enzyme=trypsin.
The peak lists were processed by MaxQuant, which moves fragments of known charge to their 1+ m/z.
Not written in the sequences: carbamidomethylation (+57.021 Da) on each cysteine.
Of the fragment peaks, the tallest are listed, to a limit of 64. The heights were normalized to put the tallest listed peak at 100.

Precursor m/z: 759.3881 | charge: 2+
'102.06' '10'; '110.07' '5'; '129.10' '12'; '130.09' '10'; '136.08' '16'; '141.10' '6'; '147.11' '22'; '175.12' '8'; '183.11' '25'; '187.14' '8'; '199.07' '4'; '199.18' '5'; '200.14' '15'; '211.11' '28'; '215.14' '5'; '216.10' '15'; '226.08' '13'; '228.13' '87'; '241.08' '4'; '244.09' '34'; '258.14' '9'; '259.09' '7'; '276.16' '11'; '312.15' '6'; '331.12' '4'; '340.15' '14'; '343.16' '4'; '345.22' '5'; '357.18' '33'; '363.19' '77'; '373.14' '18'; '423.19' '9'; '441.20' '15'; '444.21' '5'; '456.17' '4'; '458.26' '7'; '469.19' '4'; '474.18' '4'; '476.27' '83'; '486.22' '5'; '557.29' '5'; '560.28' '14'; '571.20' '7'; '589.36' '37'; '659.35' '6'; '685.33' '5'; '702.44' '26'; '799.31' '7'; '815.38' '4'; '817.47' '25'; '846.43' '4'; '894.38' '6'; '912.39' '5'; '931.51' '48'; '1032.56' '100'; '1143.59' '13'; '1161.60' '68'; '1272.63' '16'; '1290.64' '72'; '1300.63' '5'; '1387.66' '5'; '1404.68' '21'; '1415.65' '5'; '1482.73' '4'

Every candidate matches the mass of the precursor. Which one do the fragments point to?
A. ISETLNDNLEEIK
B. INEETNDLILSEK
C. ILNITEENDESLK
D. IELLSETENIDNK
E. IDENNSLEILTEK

INEETNDLILSEK, option B.

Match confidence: very strong, 99%
Peak annotations:
| m/z | ion |
|---|---|
| 1032.56 | y9 |
| 228.13 | b2 |
| 476.27 | y4 |
| 363.19 | y3 |
| 1290.64 | y11 |
| 1161.60 | y10 |
| 931.51 | y8 |
| 589.36 | y5 |
| 244.09 | internal NE |
| 357.18 | b3 |
| 211.11 | b2-NH3 |
| 702.44 | y6 |
| 817.47 | y7 |
| 147.11 | y1 |
| 1404.68 | y12 |
| 373.14 | internal NEE |
| 1272.63 | y11-H2O |
| 216.10 | internal TN |
| 200.14 | a2 |
| 340.15 | b3-NH3 |
| 226.08 | internal NE-H2O |
| 1143.59 | y10-H2O |
| 129.10 | y1-H2O |
| 276.16 | y2 |
| 130.09 | y1-NH3 |
| 102.06 | imm E |
| 258.14 | y2-H2O |
| 799.31 | b7-NH3 |
| 458.26 | y4-H2O |
| 259.09 | internal EE |
| 912.39 | b8-NH3 |
| 1387.66 | y12-NH3 |
| 486.22 | b4 |
| 444.21 | internal TNDL |
| 474.18 | internal NEET |
| 469.19 | b4-NH3 |
| 241.08 | internal EE-H2O |
| 343.16 | internal NDL |
| 331.12 | internal TND |